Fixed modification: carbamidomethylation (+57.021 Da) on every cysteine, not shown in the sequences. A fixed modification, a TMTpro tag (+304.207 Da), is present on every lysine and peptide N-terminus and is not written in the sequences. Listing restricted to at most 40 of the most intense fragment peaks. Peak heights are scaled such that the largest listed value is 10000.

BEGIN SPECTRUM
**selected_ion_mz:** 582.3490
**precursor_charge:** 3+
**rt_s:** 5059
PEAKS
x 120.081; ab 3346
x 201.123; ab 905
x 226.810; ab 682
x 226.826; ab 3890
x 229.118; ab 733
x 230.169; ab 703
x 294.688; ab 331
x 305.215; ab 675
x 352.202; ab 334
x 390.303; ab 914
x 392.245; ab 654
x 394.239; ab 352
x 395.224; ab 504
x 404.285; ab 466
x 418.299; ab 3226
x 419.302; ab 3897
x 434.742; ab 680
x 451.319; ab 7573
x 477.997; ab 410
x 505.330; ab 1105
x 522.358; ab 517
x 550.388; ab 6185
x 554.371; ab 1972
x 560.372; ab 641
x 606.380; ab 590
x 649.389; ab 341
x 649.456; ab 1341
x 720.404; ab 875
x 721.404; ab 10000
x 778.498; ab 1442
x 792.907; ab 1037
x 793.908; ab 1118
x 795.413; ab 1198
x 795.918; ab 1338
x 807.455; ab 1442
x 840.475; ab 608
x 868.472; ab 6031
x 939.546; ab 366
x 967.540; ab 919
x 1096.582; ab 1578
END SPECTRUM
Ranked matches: {"SITDFVEVVK": "99%"}
Bonds covered: 9 of 9; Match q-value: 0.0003
Interpreted peaks:
y1	451.319
y2	550.388
y3	649.456
y4	778.498
b1	392.245
b2	505.330
b3	606.380
b4	721.404
b5	868.472
b6	967.540
b7	1096.582
a5	840.475
a6	939.546
int VE-CO	201.123
int VE	229.118
Imm-F	120.081
whole tag	305.215

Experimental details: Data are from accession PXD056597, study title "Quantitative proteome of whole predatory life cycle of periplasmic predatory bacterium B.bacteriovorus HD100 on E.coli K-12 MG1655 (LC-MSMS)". Sampled organism(s): Bdellovibrio bacteriovorus HD100. Conditions of this sample: strain: HD100 and K-12 MG1655; material: cell pellet; genotype: wild type; medium: Ca/HEPES buffer. Protein digestion was performed with trypsin. Acquisition instrument: Orbitrap Fusion Lumos.